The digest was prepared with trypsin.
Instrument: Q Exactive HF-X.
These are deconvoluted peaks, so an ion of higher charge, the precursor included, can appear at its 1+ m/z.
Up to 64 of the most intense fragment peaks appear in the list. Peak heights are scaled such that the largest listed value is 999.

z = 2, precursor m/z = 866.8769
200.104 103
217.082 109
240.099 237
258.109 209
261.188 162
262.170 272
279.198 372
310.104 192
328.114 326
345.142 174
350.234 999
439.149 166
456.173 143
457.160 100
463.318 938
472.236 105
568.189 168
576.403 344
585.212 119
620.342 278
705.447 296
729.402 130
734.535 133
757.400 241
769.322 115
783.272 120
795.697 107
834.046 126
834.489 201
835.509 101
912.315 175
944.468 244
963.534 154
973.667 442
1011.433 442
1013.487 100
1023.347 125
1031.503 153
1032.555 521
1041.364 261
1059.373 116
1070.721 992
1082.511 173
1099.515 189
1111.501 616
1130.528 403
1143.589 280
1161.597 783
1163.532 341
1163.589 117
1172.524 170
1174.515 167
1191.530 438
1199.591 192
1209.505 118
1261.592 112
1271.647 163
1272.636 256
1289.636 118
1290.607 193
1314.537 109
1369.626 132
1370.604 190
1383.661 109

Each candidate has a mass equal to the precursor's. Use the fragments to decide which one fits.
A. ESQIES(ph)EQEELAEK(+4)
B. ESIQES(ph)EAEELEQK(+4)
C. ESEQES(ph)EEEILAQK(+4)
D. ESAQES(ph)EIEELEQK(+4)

C - ESEQES(ph)EEEILAQK(+4). Ion matches (b and y): 2 for A, 2 for B, 9 for C and 2 for D.

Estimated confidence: 99%
Ions assigned:
279.198 → y2
350.234 → y3
463.318 → y4
576.403 → y5
705.447 → y6
834.489 → y7
963.534 → y8
1130.528 → y9
217.082 → b2
261.188 → y2-H2O
262.170 → y2-NH3
1032.555 → y9-H3PO4
1161.597 → y10-H3PO4
1369.626 → y11-H2O
1370.604 → y11-NH3
328.114 → b3-H2O
456.173 → b4-H2O
457.160 → b4-NH3
585.212 → b5-H2O
1059.373 → b9-H3PO4
200.104 → internal-AQ
240.099 → internal-EQ-H2O
258.109 → internal-EQ
345.142 → internal-SEQ